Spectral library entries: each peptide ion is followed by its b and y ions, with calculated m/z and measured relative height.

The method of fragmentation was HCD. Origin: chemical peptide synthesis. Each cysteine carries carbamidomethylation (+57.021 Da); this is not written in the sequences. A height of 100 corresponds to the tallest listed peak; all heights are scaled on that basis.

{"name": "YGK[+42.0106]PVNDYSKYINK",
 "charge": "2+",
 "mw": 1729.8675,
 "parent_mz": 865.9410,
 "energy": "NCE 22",
 "mz_values": [147.1128, 261.1557, 374.2398, 391.1976, 537.3031, 587.3188, 670.8459, 755.8986, 792.8883, 915.4935, 1030.5204, 1144.5634, 1340.6844, 1357.6423, 1470.7263],
 "intensity_values": [3, 25, 5, 100, 9, 5, 25, 19, 12, 5, 3, 10, 84, 3, 12],
 "label": ["y1", "y2", "y3", "b3", "y4", "b5", "y11(2+)", "y12(2+)", "b13(2+)", "y7", "y8", "y9", "y11", "b11", "b12"]}

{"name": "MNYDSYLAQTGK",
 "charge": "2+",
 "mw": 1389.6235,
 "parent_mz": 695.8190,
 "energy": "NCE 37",
 "mz_values": [147.1128, 204.1343, 246.0907, 305.1819, 409.1540, 433.2405, 504.2776, 524.1810, 617.3617, 780.4250, 867.4570, 982.4840, 1145.5474, 1259.5902],
 "intensity_values": [14, 34, 100, 74, 9, 30, 75, 2, 40, 19, 29, 24, 12, 3],
 "label": ["y1", "y2", "b2", "y3", "b3", "y4", "y5", "b4", "y6", "y7", "y8", "y9", "y10", "y11"]}

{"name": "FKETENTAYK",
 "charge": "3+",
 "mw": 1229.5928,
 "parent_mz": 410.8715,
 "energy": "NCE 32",
 "mz_values": [147.1128, 276.1707, 310.1761, 318.1554, 381.2133, 405.2133, 482.2609, 506.2609, 542.2695, 596.3038, 635.3035, 749.3464, 826.3941],
 "intensity_values": [100, 24, 100, 3, 57, 24, 38, 12, 4, 21, 11, 6, 5],
 "label": ["y1", "b2", "y2", "b5(2+)", "y3", "b3", "y4", "b4", "y9(2+)", "y5", "b5", "b6", "y7"]}

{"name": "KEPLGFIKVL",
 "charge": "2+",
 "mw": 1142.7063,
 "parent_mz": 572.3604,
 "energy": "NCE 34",
 "mz_values": [132.1019, 231.1703, 258.1448, 359.2653, 443.7917, 468.2816, 472.3493, 506.8131, 525.3031, 672.3715, 676.4392, 785.4556, 789.5233, 886.5760, 913.5505],
 "intensity_values": [27, 100, 91, 82, 82, 18, 18, 36, 9, 36, 36, 82, 18, 91, 36],
 "label": ["y1", "y2", "b2", "y3", "y8(2+)", "b4", "y4", "b9(2+)", "b5", "b6", "y6", "b7", "y7", "y8", "b8"]}

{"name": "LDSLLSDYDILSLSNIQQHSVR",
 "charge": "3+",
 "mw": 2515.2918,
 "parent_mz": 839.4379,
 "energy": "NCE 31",
 "mz_values": [175.1190, 229.1183, 274.1874, 316.1503, 361.2194, 429.2344, 491.2649, 498.2783, 534.7809, 542.3184, 591.3229, 626.3369, 634.8389, 691.3810, 747.9230, 754.3954, 805.4365, 867.4796, 886.9681, 907.4407, 944.4816, 981.5225, 987.9976, 1044.5397, 1068.5544, 1101.0817, 1144.5977, 1181.6385, 1202.1112, 1268.6705, 1381.7546, 1494.8387, 1609.8656, 1772.9290, 1887.9559, 1974.9879],
 "intensity_values": [15, 68, 5, 100, 24, 36, 1, 30, 7, 7, 3, 29, 13, 17, 11, 39, 12, 16, 18, 5, 13, 28, 60, 37, 80, 4, 10, 34, 4, 88, 43, 8, 6, 2, 2, 1],
 "label": ["y1", "b2", "y2", "b3", "y3", "b4", "y8(2+)", "y4", "y9(2+)", "b5", "y10(2+)", "y5", "y11(2+)", "y12(2+)", "y13(2+)", "y6", "y14(2+)", "y7", "y15(2+)", "b8", "y16(2+)", "y8", "y17(2+)", "y18(2+)", "y9", "y19(2+)", "y20(2+)", "y10", "y21(2+)", "y11", "y12", "y13", "y14", "y15", "y16", "y17"]}

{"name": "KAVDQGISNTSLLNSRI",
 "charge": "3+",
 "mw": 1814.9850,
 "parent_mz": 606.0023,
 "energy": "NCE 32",
 "mz_values": [132.1019, 200.1394, 271.6503, 288.2030, 299.2078, 300.1610, 301.6847, 356.7030, 375.2350, 400.2191, 414.2347, 457.2405, 489.2780, 507.7644, 551.2804, 599.3148, 602.3621, 712.3988, 715.4461, 799.4308, 802.4781, 903.5258, 913.4738, 1014.5214, 1017.5687, 1101.5535, 1104.6007, 1214.6376],
 "intensity_values": [9, 3, 2, 2, 8, 2, 3, 2, 13, 4, 7, 1, 78, 15, 2, 27, 100, 28, 47, 12, 40, 11, 12, 3, 4, 4, 5, 2],
 "label": ["y1", "b2", "b5(2+)", "y2", "b3", "b6(2+)", "y5(2+)", "b7(2+)", "y3", "b8(2+)", "b4", "b9(2+)", "y4", "b10(2+)", "b11(2+)", "b6", "y5", "b7", "y6", "b8", "y7", "y8", "b9", "b10", "y9", "b11", "y10", "b12"]}

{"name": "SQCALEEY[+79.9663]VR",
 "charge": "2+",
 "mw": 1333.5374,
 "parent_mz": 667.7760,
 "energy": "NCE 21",
 "mz_values": [175.1190, 216.0979, 274.1874, 376.1285, 447.1656, 517.2170, 560.2307, 624.2599, 646.2596, 689.2923, 775.3022, 818.3349, 888.3863, 959.4234, 1119.4540, 1160.4330],
 "intensity_values": [14, 69, 4, 37, 28, 17, 100, 3, 36, 18, 69, 3, 62, 53, 81, 7],
 "label": ["y1", "b2", "y2", "b3", "b4", "y3", "y8(2+)", "y9(2+)", "y4", "b6", "y5", "b7", "y6", "y7", "y8", "b9"]}

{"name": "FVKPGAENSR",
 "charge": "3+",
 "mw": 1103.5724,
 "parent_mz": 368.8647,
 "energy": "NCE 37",
 "mz_values": [175.1190, 247.1441, 262.1510, 365.6776, 376.1939, 429.7250, 505.2365, 576.2736, 633.2951, 730.3478],
 "intensity_values": [23, 2, 15, 22, 36, 4, 15, 16, 70, 100],
 "label": ["y1", "b2", "y2", "y7(2+)", "y3", "y8(2+)", "y4", "y5", "y6", "y7"]}

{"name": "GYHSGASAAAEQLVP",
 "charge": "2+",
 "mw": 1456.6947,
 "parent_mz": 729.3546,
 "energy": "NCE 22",
 "mz_values": [116.0706, 215.1390, 437.1961, 501.7174, 565.7467, 573.2416, 622.2888, 671.8229, 802.3478, 873.3849, 1002.4276, 1130.4861, 1243.5702, 1342.6385],
 "intensity_values": [12, 8, 1, 5, 35, 2, 100, 85, 3, 3, 3, 7, 10, 9],
 "label": ["y1", "y2", "b10(2+)", "b11(2+)", "b12(2+)", "b6", "b13(2+)", "b14(2+)", "b9", "b10", "b11", "b12", "b13", "b14"]}

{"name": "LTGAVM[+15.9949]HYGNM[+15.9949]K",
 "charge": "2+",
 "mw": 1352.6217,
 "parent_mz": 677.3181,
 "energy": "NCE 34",
 "mz_values": [147.1128, 215.1390, 272.1605, 294.1482, 343.1976, 383.1711, 408.1911, 442.2660, 456.6888, 465.2126, 541.7415, 570.2523, 620.7761, 628.2759, 726.3604, 765.3348, 889.4236, 912.3702, 1060.4880, 1139.4972, 1240.5449],
 "intensity_values": [34, 85, 36, 31, 79, 10, 15, 10, 22, 79, 24, 51, 63, 91, 21, 100, 13, 81, 13, 49, 21],
 "label": ["y1", "b2", "b3", "y2", "b4", "y6(2+)", "y3", "b5", "y7(2+)", "y4", "y9(2+)", "y10(2+)", "y11(2+)", "y5", "b7", "y6", "b8", "y7", "b10", "y10", "y11"]}

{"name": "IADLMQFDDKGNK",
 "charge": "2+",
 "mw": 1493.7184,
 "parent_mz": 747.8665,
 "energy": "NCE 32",
 "mz_values": [147.1128, 185.1284, 261.1557, 300.1554, 318.1772, 413.2395, 446.2722, 476.2302, 541.7504, 544.2800, 561.2991, 598.2924, 655.8059, 672.3385, 676.3260, 691.3245, 823.3945, 934.4339, 951.4531, 1049.4608, 1082.4935, 1195.5776, 1310.6045, 1348.6201, 1381.6416],
 "intensity_values": [9, 19, 4, 100, 15, 14, 21, 3, 8, 8, 15, 10, 16, 3, 16, 15, 35, 25, 27, 2, 39, 8, 14, 2, 5],
 "label": ["y1", "b2", "y2", "b3", "y3", "b4", "y4", "y8(2+)", "y9(2+)", "b5", "y5", "y10(2+)", "y11(2+)", "b6", "y6", "y12(2+)", "y7", "b8", "y8", "b9", "y9", "y10", "y11", "b12", "y12"]}

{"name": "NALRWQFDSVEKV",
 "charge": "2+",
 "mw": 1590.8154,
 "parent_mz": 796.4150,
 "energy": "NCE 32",
 "mz_values": [118.0863, 186.0873, 246.1812, 299.1714, 375.2238, 385.2088, 455.2725, 474.2922, 516.2565, 559.7725, 561.3243, 641.3518, 769.4104, 823.4196, 916.4788, 1031.5057, 1118.5377, 1217.6062, 1346.6488],
 "intensity_values": [4, 17, 100, 8, 29, 7, 25, 8, 18, 11, 25, 8, 29, 8, 17, 94, 53, 51, 90],
 "label": ["y1", "b2", "y2", "b3", "y3", "b6(2+)", "b4", "y4", "b8(2+)", "b9(2+)", "y5", "b5", "b6", "y7", "b7", "b8", "b9", "b10", "b11"]}

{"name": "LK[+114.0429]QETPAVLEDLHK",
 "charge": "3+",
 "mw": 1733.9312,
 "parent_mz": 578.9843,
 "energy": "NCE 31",
 "mz_values": [147.1128, 284.1717, 356.2292, 357.6927, 377.7083, 397.2558, 406.2191, 427.2425, 441.7376, 462.7611, 484.2878, 491.2718, 511.2875, 512.2827, 561.8113, 613.3304, 626.3326, 641.3253, 690.3619, 714.3781, 754.4094, 811.4308, 853.4778, 882.4680, 924.5149, 981.5364, 1021.5677, 1122.6154],
 "intensity_values": [8, 20, 8, 9, 21, 10, 11, 10, 11, 4, 7, 6, 46, 18, 3, 10, 5, 57, 3, 47, 100, 6, 43, 48, 26, 16, 32, 2],
 "label": ["y1", "y2", "b2", "b5(2+)", "y6(2+)", "y3", "b6(2+)", "y7(2+)", "b7(2+)", "y8(2+)", "b3", "b8(2+)", "y9(2+)", "y4", "y10(2+)", "b4", "y11(2+)", "y5", "y12(2+)", "b5", "y6", "b6", "y7", "b7", "y8", "b8", "y9", "y10"]}